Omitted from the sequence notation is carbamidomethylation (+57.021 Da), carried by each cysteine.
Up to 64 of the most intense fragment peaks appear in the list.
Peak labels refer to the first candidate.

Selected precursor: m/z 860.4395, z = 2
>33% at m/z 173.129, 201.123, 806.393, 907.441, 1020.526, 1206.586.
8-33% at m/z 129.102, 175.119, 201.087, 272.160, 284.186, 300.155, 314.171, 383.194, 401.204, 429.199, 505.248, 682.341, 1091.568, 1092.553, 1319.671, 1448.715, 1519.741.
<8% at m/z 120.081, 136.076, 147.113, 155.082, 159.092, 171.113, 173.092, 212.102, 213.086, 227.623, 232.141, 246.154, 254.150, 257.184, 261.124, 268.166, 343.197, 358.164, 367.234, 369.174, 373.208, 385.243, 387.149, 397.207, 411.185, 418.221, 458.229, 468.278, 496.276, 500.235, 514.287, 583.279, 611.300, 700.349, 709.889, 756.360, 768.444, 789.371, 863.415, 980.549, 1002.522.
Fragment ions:
y7+: 806.39
y8+: 907.44
y11+: 1206.59
b2+: 201.12
y9+: 1020.53
a2+: 173.13
y10+: 1091.57
internal AE: 201.09
y12+: 1319.67
b4+: 401.20
b3+: 272.16
internal AELD: 429.20
b4-H2O+: 383.19
y14+: 1519.74
internal VAE: 300.16
y4+: 505.25
y13+: 1448.72
y1+: 175.12
b7-H2O+: 682.34
internal AEL: 314.17
b5-H2O+: 496.28
internal AE-CO: 173.09
b6-H2O+: 611.30
y2+: 232.14
y7-NH3+: 789.37
b3-H2O+: 254.15
a4+: 373.21
internal VA: 171.11
immonium F: 120.08
b7+: 700.35
immonium W: 159.09
y9-H2O+: 1002.52
b5+: 514.29
y3+: 418.22
internal PG: 155.08
Suggested sequence: TVAELDALTPGFSWGR
Confidence: 0.99
Modifications: none | Molecular formula: C78H118N20O24 | Calculated mass: 1718.8628 Da | Mass error: +1.0 ppm | Backbone bonds with an ion: 12 of 15 | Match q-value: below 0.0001 | Neutral mass: 1718.864 Da | Order taken from the database: T1-V2, P10-F12

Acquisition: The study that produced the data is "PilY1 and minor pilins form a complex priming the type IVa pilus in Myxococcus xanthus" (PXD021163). Sample source (organism): Myxococcus xanthus DK 1622. Sample conditions: strain: DK1622 derivative. enzyme=trypsin. Spectra were acquired on Q Exactive.